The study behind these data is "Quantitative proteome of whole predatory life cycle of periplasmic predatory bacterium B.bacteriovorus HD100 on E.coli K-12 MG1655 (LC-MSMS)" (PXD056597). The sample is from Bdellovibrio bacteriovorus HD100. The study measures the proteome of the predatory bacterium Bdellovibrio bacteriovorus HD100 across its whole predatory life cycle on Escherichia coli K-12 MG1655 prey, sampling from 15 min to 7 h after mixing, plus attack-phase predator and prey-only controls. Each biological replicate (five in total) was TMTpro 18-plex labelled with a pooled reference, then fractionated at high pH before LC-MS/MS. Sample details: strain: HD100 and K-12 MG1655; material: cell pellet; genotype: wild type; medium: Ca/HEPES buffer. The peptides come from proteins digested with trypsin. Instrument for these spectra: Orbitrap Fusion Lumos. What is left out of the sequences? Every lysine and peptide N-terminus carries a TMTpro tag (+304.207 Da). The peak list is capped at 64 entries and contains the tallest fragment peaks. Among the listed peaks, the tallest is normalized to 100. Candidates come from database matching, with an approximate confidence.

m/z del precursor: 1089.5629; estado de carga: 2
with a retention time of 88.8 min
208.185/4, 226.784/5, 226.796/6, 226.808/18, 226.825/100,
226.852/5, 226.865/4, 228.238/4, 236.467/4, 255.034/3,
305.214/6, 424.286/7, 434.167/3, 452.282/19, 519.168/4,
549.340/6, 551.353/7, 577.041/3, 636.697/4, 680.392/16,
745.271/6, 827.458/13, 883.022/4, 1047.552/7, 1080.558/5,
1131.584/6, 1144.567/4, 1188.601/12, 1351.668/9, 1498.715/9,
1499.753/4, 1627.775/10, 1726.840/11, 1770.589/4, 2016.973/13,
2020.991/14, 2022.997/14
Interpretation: FVEFYGPGLATMSLADR
Reliability: 0.90
Calculated mass: 2177.1152 Da | Error: -1.8 ppm | Bonds covered: 6 of 16 | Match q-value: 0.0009 | Source protein: Aconitate hydratase (acnA, Q6MIH9) | Order not shown by the fragments: P7-R17
Interpreted peaks: b1 at 452.282, b3 at 680.392, b4 at 827.458, y12 at 1188.601, y16 at 1726.840, y15 at 1627.775, y14 at 1498.715, y13 at 1351.668, b6 at 1047.552, a1 at 424.286, b2 at 551.353, y11 at 1131.584, intact tag at 305.214, p-H2O++ at 1080.558